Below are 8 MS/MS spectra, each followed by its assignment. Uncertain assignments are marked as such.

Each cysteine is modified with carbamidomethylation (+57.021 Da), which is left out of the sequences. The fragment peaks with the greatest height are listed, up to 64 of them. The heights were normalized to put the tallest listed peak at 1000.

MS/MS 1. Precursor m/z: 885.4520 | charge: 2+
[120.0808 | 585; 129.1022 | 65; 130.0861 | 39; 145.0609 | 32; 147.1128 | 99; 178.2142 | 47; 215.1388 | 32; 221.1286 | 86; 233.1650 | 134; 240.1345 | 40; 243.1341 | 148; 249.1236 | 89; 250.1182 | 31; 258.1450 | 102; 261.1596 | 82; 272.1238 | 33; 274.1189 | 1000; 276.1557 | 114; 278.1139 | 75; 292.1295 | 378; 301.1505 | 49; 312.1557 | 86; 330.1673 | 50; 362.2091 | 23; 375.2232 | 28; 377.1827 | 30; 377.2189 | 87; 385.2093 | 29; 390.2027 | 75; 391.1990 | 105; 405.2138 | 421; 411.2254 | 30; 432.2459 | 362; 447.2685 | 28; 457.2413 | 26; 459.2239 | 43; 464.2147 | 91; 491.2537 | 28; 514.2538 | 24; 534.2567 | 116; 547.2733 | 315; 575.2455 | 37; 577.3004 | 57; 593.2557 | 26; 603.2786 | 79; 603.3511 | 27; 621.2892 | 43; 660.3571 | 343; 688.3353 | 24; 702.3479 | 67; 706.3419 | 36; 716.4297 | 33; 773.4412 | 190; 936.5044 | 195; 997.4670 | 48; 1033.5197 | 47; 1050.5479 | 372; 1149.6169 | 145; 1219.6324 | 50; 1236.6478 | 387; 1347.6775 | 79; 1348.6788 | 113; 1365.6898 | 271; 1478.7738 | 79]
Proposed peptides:
1) (ac)-TFLESVNYIIDGVEK picked at isotope +1 0.99
Fragment annotation:
[120.0808 | 585 = imm F; 129.1022 | 65 = y1-H2O+; 130.0861 | 39 = y1-NH3+; 145.0609 | 32 = unassigned; 147.1128 | 99 = y1+; 178.2142 | 47 = unassigned; 215.1388 | 32 = int LE-CO; 221.1286 | 86 = unassigned; 233.1650 | 134 = int FL-CO; 240.1345 | 40 = unassigned; 243.1341 | 148 = int LE; 249.1236 | 89 = unassigned; 250.1182 | 31 = int NY-CO; 258.1450 | 102 = y2-H2O+; 261.1596 | 82 = int FL; 272.1238 | 33 = int DGV; 274.1189 | 1000 = unassigned; 276.1557 | 114 = y2+; 278.1139 | 75 = int NY; 292.1295 | 378 = unassigned; 301.1505 | 49 = int SVN; 312.1557 | 86 = int LES-H2O; 330.1673 | 50 = int LES; 362.2091 | 23 = unassigned; 375.2232 | 28 = y3+; 377.1827 | 30 = int VNY; 377.2189 | 87 = unassigned; 385.2093 | 29 = int IDGV; 390.2027 | 75 = int FLE; 391.1990 | 105 = int NYI; 405.2138 | 421 = unassigned; 411.2254 | 30 = unassigned; 432.2459 | 362 = y4+; 447.2685 | 28 = unassigned; 457.2413 | 26 = unassigned; 459.2239 | 43 = unassigned; 464.2147 | 91 = int SVNY; 491.2537 | 28 = unassigned; 514.2538 | 24 = unassigned; 534.2567 | 116 = unassigned; 547.2733 | 315 = y5+; 575.2455 | 37 = unassigned; 577.3004 | 57 = unassigned; 593.2557 | 26 = unassigned; 603.2786 | 79 = unassigned; 603.3511 | 27 = unassigned; 621.2892 | 43 = unassigned; 660.3571 | 343 = y6+; 688.3353 | 24 = unassigned; 702.3479 | 67 = unassigned; 706.3419 | 36 = unassigned; 716.4297 | 33 = unassigned; 773.4412 | 190 = y7+; 936.5044 | 195 = y8+; 997.4670 | 48 = unassigned; 1033.5197 | 47 = y9-NH3+; 1050.5479 | 372 = y9+; 1149.6169 | 145 = y10+; 1219.6324 | 50 = y11-NH3+; 1236.6478 | 387 = y11+; 1347.6775 | 79 = y12-H2O+; 1348.6788 | 113 = y12-H2O+ isotope; 1365.6898 | 271 = y12+; 1478.7738 | 79 = y13+]

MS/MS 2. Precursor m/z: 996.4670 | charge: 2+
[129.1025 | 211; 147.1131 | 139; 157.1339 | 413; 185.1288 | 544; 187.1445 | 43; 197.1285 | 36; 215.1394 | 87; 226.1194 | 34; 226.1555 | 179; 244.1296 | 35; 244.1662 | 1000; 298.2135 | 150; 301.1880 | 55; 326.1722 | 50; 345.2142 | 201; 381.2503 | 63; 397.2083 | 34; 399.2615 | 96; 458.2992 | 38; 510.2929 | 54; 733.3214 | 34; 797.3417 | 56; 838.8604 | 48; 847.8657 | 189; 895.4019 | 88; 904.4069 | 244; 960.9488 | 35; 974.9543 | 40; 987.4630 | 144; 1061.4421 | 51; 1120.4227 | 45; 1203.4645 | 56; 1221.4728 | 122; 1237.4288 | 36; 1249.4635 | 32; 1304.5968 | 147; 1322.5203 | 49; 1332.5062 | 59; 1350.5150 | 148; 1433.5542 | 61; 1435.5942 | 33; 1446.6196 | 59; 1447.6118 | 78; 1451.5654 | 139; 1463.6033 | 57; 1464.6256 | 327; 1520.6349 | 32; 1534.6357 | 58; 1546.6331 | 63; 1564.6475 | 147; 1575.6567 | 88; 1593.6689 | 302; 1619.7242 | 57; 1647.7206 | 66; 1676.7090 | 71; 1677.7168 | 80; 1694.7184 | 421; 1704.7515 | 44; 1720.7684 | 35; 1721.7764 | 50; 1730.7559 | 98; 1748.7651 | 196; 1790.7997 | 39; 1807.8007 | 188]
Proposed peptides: no confident match

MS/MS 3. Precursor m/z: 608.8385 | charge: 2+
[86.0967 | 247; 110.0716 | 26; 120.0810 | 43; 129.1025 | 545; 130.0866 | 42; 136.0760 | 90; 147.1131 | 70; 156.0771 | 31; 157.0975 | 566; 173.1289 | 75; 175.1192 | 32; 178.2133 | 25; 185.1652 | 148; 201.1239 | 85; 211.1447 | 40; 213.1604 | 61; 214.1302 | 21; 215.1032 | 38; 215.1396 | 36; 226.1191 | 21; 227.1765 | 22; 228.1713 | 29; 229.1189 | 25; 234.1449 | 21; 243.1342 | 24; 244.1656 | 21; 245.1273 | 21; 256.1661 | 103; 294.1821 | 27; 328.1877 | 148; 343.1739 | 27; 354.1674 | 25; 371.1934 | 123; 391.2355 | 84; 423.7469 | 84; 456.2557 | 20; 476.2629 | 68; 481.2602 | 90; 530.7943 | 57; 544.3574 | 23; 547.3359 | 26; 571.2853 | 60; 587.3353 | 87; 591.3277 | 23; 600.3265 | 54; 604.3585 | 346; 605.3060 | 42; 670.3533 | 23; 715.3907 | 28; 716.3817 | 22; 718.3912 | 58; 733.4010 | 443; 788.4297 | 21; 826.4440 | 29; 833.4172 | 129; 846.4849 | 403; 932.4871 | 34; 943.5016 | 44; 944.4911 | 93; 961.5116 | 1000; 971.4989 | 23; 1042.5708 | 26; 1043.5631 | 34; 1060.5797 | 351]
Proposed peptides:
1) (ac)-LVDLEGRPFK picked at isotope +1 0.90
Fragment annotation:
[86.0967 | 247 = imm L/I; 110.0716 | 26 = unassigned; 120.0810 | 43 = imm F; 129.1025 | 545 = y1-H2O+; 130.0866 | 42 = y1-NH3+; 136.0760 | 90 = unassigned; 147.1131 | 70 = y1+; 156.0771 | 31 = unassigned; 157.0975 | 566 = unassigned; 173.1289 | 75 = unassigned; 175.1192 | 32 = unassigned; 178.2133 | 25 = unassigned; 185.1652 | 148 = unassigned; 201.1239 | 85 = int DL-CO; 211.1447 | 40 = unassigned; 213.1604 | 61 = unassigned; 214.1302 | 21 = int GR; 215.1032 | 38 = int VD; 215.1396 | 36 = int LE-CO; 226.1191 | 21 = unassigned; 227.1765 | 22 = a2+; 228.1713 | 29 = unassigned; 229.1189 | 25 = int DL; 234.1449 | 21 = unassigned; 243.1342 | 24 = int LE; 244.1656 | 21 = unassigned; 245.1273 | 21 = int PF; 256.1661 | 103 = unassigned; 294.1821 | 27 = y2+; 328.1877 | 148 = int VDL; 343.1739 | 27 = int EGR; 354.1674 | 25 = unassigned; 371.1934 | 123 = unassigned; 391.2355 | 84 = y3+; 423.7469 | 84 = y7++; 456.2557 | 20 = int LEGR; 476.2629 | 68 = unassigned; 481.2602 | 90 = y8++; 530.7943 | 57 = y9++; 544.3574 | 23 = unassigned; 547.3359 | 26 = y4+; 571.2853 | 60 = unassigned; 587.3353 | 87 = y5-NH3+; 591.3277 | 23 = unassigned; 600.3265 | 54 = unassigned; 604.3585 | 346 = y5+; 605.3060 | 42 = unassigned; 670.3533 | 23 = unassigned; 715.3907 | 28 = y6-H2O+; 716.3817 | 22 = y6-H2O+ isotope; 718.3912 | 58 = unassigned; 733.4010 | 443 = y6+; 788.4297 | 21 = unassigned; 826.4440 | 29 = unassigned; 833.4172 | 129 = unassigned; 846.4849 | 403 = y7+; 932.4871 | 34 = unassigned; 943.5016 | 44 = y8-H2O+; 944.4911 | 93 = y8-NH3+; 961.5116 | 1000 = y8+; 971.4989 | 23 = unassigned; 1042.5708 | 26 = y9-H2O+; 1043.5631 | 34 = y9-NH3+; 1060.5797 | 351 = y9+]

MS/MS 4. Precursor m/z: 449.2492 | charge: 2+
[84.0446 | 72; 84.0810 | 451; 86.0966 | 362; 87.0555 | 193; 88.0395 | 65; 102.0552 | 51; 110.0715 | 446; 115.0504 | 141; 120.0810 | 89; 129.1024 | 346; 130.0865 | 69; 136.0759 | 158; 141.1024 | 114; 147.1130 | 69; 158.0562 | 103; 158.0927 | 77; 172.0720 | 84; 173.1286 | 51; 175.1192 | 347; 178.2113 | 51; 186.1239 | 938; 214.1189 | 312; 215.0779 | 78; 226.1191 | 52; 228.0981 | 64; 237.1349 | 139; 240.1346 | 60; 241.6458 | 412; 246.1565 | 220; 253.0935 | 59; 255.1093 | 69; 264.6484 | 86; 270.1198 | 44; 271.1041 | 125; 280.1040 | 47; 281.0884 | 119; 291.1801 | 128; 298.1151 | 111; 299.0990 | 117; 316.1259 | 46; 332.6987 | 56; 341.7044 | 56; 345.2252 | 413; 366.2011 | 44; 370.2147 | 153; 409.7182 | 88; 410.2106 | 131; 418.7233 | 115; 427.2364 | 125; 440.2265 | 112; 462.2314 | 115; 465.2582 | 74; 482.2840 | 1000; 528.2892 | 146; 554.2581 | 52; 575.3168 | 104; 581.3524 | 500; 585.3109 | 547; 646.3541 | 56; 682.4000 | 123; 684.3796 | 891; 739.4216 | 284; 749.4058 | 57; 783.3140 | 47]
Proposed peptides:
1) (ac)-NGTVHVAR picked at isotope +2 0.80
2) (ac)-N(deam)GTVHVAR picked at isotope +1 0.10
The 1 Da shift has two readings: isotope or deamidation.
Fragment annotation, taking the likeliest candidate:
[84.0446 | 72 = unassigned; 84.0810 | 451 = unassigned; 86.0966 | 362 = unassigned; 87.0555 | 193 = imm N; 88.0395 | 65 = unassigned; 102.0552 | 51 = unassigned; 110.0715 | 446 = imm H; 115.0504 | 141 = unassigned; 120.0810 | 89 = unassigned; 129.1024 | 346 = unassigned; 130.0865 | 69 = unassigned; 136.0759 | 158 = unassigned; 141.1024 | 114 = unassigned; 147.1130 | 69 = unassigned; 158.0562 | 103 = unassigned; 158.0927 | 77 = y1-NH3+; 172.0720 | 84 = unassigned; 173.1286 | 51 = unassigned; 175.1192 | 347 = y1+; 178.2113 | 51 = unassigned; 186.1239 | 938 = unassigned; 214.1189 | 312 = unassigned; 215.0779 | 78 = unassigned; 226.1191 | 52 = unassigned; 228.0981 | 64 = unassigned; 237.1349 | 139 = unassigned; 240.1346 | 60 = unassigned; 241.6458 | 412 = y4++; 246.1565 | 220 = y2+; 253.0935 | 59 = unassigned; 255.1093 | 69 = unassigned; 264.6484 | 86 = unassigned; 270.1198 | 44 = unassigned; 271.1041 | 125 = unassigned; 280.1040 | 47 = unassigned; 281.0884 | 119 = unassigned; 291.1801 | 128 = y5++; 298.1151 | 111 = unassigned; 299.0990 | 117 = unassigned; 316.1259 | 46 = unassigned; 332.6987 | 56 = y6-H2O++; 341.7044 | 56 = y6++; 345.2252 | 413 = y3+; 366.2011 | 44 = unassigned; 370.2147 | 153 = y7++; 409.7182 | 88 = unassigned; 410.2106 | 131 = unassigned; 418.7233 | 115 = unassigned; 427.2364 | 125 = unassigned; 440.2265 | 112 = unassigned; 462.2314 | 115 = unassigned; 465.2582 | 74 = y4-NH3+; 482.2840 | 1000 = y4+; 528.2892 | 146 = unassigned; 554.2581 | 52 = unassigned; 575.3168 | 104 = unassigned; 581.3524 | 500 = y5+; 585.3109 | 547 = unassigned; 646.3541 | 56 = unassigned; 682.4000 | 123 = y6+; 684.3796 | 891 = unassigned; 739.4216 | 284 = y7+; 749.4058 | 57 = unassigned; 783.3140 | 47 = unassigned]

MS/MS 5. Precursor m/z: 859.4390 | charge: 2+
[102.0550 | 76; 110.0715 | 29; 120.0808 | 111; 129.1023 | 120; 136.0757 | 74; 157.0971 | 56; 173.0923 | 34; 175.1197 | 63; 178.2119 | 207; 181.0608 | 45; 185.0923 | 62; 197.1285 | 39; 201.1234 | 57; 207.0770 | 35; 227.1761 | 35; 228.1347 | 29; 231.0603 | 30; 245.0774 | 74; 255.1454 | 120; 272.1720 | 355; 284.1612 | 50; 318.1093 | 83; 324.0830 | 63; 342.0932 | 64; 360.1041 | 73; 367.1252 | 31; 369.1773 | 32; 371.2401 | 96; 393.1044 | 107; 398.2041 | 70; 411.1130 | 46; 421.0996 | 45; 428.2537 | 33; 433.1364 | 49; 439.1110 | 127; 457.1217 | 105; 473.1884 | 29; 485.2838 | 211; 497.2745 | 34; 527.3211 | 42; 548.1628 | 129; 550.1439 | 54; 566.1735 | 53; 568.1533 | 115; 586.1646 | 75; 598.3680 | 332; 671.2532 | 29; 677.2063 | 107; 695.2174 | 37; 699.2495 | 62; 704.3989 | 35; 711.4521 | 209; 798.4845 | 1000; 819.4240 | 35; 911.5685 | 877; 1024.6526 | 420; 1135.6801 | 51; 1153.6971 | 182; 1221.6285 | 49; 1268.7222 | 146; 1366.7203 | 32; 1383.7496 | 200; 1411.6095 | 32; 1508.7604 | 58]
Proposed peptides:
1) EW(ox)DDELLSILNVPR picked at isotope +3 0.99
Fragment annotation:
[102.0550 | 76 = a1+; 110.0715 | 29 = unassigned; 120.0808 | 111 = unassigned; 129.1023 | 120 = unassigned; 136.0757 | 74 = unassigned; 157.0971 | 56 = unassigned; 173.0923 | 34 = unassigned; 175.1197 | 63 = y1+; 178.2119 | 207 = unassigned; 181.0608 | 45 = unassigned; 185.0923 | 62 = unassigned; 197.1285 | 39 = int VP; 201.1234 | 57 = int LS; 207.0770 | 35 = unassigned; 227.1761 | 35 = int LL; 228.1347 | 29 = int LN; 231.0603 | 30 = int DD; 245.0774 | 74 = int DE; 255.1454 | 120 = y2-NH3+; 272.1720 | 355 = y2+; 284.1612 | 50 = unassigned; 318.1093 | 83 = int W(ox)D; 324.0830 | 63 = unassigned; 342.0932 | 64 = int DDE-H2O; 360.1041 | 73 = int DDE; 367.1252 | 31 = unassigned; 369.1773 | 32 = unassigned; 371.2401 | 96 = y3+; 393.1044 | 107 = unassigned; 398.2041 | 70 = unassigned; 411.1130 | 46 = unassigned; 421.0996 | 45 = unassigned; 428.2537 | 33 = int SILN; 433.1364 | 49 = int W(ox)DD; 439.1110 | 127 = unassigned; 457.1217 | 105 = unassigned; 473.1884 | 29 = int DDEL; 485.2838 | 211 = y4+; 497.2745 | 34 = unassigned; 527.3211 | 42 = unassigned; 548.1628 | 129 = unassigned; 550.1439 | 54 = unassigned; 566.1735 | 53 = unassigned; 568.1533 | 115 = unassigned; 586.1646 | 75 = unassigned; 598.3680 | 332 = y5+; 671.2532 | 29 = unassigned; 677.2063 | 107 = unassigned; 695.2174 | 37 = unassigned; 699.2495 | 62 = unassigned; 704.3989 | 35 = unassigned; 711.4521 | 209 = y6+; 798.4845 | 1000 = y7+; 819.4240 | 35 = unassigned; 911.5685 | 877 = y8+; 1024.6526 | 420 = y9+; 1135.6801 | 51 = y10-H2O+; 1153.6971 | 182 = y10+; 1221.6285 | 49 = unassigned; 1268.7222 | 146 = y11+; 1366.7203 | 32 = y12-NH3+; 1383.7496 | 200 = y12+; 1411.6095 | 32 = unassigned; 1508.7604 | 58 = unassigned]

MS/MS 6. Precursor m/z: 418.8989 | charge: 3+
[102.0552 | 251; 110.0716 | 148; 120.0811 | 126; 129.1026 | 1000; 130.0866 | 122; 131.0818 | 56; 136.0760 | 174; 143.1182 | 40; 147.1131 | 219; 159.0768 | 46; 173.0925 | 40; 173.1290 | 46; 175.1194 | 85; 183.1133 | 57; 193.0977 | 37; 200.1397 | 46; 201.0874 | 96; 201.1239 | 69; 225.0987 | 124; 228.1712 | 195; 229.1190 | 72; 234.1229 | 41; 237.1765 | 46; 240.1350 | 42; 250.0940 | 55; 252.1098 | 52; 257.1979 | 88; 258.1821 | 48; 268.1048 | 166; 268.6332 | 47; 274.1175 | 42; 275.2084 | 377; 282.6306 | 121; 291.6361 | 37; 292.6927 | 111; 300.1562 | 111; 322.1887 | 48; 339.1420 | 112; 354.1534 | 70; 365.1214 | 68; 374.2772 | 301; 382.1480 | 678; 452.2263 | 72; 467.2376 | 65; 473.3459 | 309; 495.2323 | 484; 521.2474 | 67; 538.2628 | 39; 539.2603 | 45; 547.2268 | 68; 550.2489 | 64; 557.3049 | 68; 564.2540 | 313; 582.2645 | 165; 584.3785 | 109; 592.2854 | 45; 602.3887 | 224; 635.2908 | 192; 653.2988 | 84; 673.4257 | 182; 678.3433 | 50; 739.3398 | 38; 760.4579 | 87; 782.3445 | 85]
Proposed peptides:
1) (ac)-SHN(deam)LSAEVVKK 0.90
Fragment annotation:
[102.0552 | 251 = a1+; 110.0716 | 148 = imm H; 120.0811 | 126 = unassigned; 129.1026 | 1000 = y1-H2O+; 130.0866 | 122 = y1-NH3+; 131.0818 | 56 = int SA-CO; 136.0760 | 174 = unassigned; 143.1182 | 40 = unassigned; 147.1131 | 219 = y1+; 159.0768 | 46 = int SA; 173.0925 | 40 = int AE-CO; 173.1290 | 46 = int LS-CO; 175.1194 | 85 = unassigned; 183.1133 | 57 = int LS-H2O; 193.0977 | 37 = unassigned; 200.1397 | 46 = unassigned; 201.0874 | 96 = int AE; 201.1239 | 69 = int LS; 225.0987 | 124 = unassigned; 228.1712 | 195 = int VK; 229.1190 | 72 = int N(deam)L; 234.1229 | 41 = unassigned; 237.1765 | 46 = y4++; 240.1350 | 42 = unassigned; 250.0940 | 55 = unassigned; 252.1098 | 52 = unassigned; 257.1979 | 88 = y2-H2O+; 258.1821 | 48 = y2-NH3+; 268.1048 | 166 = unassigned; 268.6332 | 47 = unassigned; 274.1175 | 42 = unassigned; 275.2084 | 377 = y2+; 282.6306 | 121 = unassigned; 291.6361 | 37 = unassigned; 292.6927 | 111 = y5-H2O++; 300.1562 | 111 = int AEV; 322.1887 | 48 = unassigned; 339.1420 | 112 = unassigned; 354.1534 | 70 = unassigned; 365.1214 | 68 = unassigned; 374.2772 | 301 = y3+; 382.1480 | 678 = unassigned; 452.2263 | 72 = unassigned; 467.2376 | 65 = unassigned; 473.3459 | 309 = y4+; 495.2323 | 484 = unassigned; 521.2474 | 67 = unassigned; 538.2628 | 39 = unassigned; 539.2603 | 45 = unassigned; 547.2268 | 68 = unassigned; 550.2489 | 64 = unassigned; 557.3049 | 68 = unassigned; 564.2540 | 313 = unassigned; 582.2645 | 165 = unassigned; 584.3785 | 109 = y5-H2O+; 592.2854 | 45 = unassigned; 602.3887 | 224 = y5+; 635.2908 | 192 = unassigned; 653.2988 | 84 = unassigned; 673.4257 | 182 = y6+; 678.3433 | 50 = unassigned; 739.3398 | 38 = unassigned; 760.4579 | 87 = y7+; 782.3445 | 85 = unassigned]

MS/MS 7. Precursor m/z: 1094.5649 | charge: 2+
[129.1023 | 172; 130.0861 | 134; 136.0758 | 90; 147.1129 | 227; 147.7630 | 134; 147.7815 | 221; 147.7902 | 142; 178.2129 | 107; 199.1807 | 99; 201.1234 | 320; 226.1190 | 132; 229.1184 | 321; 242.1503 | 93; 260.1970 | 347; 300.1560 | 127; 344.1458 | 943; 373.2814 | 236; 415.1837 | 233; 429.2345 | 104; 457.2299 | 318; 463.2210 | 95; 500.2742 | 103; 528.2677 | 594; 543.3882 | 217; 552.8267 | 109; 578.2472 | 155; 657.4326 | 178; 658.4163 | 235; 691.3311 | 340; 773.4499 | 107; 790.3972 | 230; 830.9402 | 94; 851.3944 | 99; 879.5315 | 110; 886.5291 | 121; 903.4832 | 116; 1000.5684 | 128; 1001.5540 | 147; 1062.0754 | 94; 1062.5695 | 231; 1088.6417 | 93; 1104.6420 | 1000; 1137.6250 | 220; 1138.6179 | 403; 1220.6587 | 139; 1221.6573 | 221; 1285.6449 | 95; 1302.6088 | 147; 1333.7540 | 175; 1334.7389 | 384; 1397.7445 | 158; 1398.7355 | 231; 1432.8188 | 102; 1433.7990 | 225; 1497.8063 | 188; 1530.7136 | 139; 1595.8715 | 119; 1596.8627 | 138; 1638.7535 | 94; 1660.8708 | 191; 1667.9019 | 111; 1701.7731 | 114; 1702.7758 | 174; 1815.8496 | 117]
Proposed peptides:
1) DIDLAYVLM(ox)HDLDN(deam)GILIK 0.99
Fragment annotation:
[129.1023 | 172 = y1-H2O+; 130.0861 | 134 = y1-NH3+; 136.0758 | 90 = imm Y; 147.1129 | 227 = y1+; 147.7630 | 134 = unassigned; 147.7815 | 221 = unassigned; 147.7902 | 142 = unassigned; 178.2129 | 107 = unassigned; 199.1807 | 99 = unassigned; 201.1234 | 320 = a2+; 226.1190 | 132 = unassigned; 229.1184 | 321 = b2+; 242.1503 | 93 = unassigned; 260.1970 | 347 = y2+; 300.1560 | 127 = int DLA; 344.1458 | 943 = b3+; 373.2814 | 236 = y3+; 415.1837 | 233 = unassigned; 429.2345 | 104 = a4+; 457.2299 | 318 = b4+; 463.2210 | 95 = int DLAY; 500.2742 | 103 = a5+; 528.2677 | 594 = b5+; 543.3882 | 217 = y5+; 552.8267 | 109 = unassigned; 578.2472 | 155 = unassigned; 657.4326 | 178 = unassigned; 658.4163 | 235 = y6+; 691.3311 | 340 = b6+; 773.4499 | 107 = y7+; 790.3972 | 230 = b7+; 830.9402 | 94 = y14++; 851.3944 | 99 = unassigned; 879.5315 | 110 = unassigned; 886.5291 | 121 = y8+; 903.4832 | 116 = b8+; 1000.5684 | 128 = unassigned; 1001.5540 | 147 = y9+; 1062.0754 | 94 = unassigned; 1062.5695 | 231 = precursor-CH4SO++; 1088.6417 | 93 = unassigned; 1104.6420 | 1000 = unassigned; 1137.6250 | 220 = unassigned; 1138.6179 | 403 = y10+; 1220.6587 | 139 = unassigned; 1221.6573 | 221 = y11-CH4SO+; 1285.6449 | 95 = y11+; 1302.6088 | 147 = b11+; 1333.7540 | 175 = unassigned; 1334.7389 | 384 = y12-CH4SO+; 1397.7445 | 158 = unassigned; 1398.7355 | 231 = y12+; 1432.8188 | 102 = unassigned; 1433.7990 | 225 = y13-CH4SO+; 1497.8063 | 188 = y13+; 1530.7136 | 139 = b13+; 1595.8715 | 119 = unassigned; 1596.8627 | 138 = y14-CH4SO+; 1638.7535 | 94 = b15-CH4SO+; 1660.8708 | 191 = y14+; 1667.9019 | 111 = y15-CH4SO+; 1701.7731 | 114 = unassigned; 1702.7758 | 174 = b15+; 1815.8496 | 117 = b16+]

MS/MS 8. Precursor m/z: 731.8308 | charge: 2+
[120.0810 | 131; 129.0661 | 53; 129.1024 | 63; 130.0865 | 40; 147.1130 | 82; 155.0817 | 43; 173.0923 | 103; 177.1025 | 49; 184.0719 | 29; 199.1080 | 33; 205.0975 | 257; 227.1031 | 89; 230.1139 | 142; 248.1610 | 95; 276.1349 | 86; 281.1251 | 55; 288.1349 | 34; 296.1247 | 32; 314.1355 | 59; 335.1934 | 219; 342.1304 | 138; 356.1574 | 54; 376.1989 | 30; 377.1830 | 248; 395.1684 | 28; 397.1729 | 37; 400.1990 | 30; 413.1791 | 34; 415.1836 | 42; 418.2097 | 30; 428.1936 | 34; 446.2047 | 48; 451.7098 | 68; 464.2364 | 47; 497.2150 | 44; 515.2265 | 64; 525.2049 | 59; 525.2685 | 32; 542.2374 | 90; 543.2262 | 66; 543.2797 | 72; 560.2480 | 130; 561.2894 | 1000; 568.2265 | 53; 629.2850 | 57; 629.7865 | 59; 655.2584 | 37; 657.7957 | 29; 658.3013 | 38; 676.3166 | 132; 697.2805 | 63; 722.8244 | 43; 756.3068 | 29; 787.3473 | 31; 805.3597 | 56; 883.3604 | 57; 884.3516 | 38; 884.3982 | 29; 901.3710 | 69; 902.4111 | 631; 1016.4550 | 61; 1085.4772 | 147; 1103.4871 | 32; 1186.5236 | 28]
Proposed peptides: not identified

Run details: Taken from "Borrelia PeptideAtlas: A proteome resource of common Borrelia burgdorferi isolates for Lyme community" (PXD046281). Species sampled: Borreliella burgdorferi.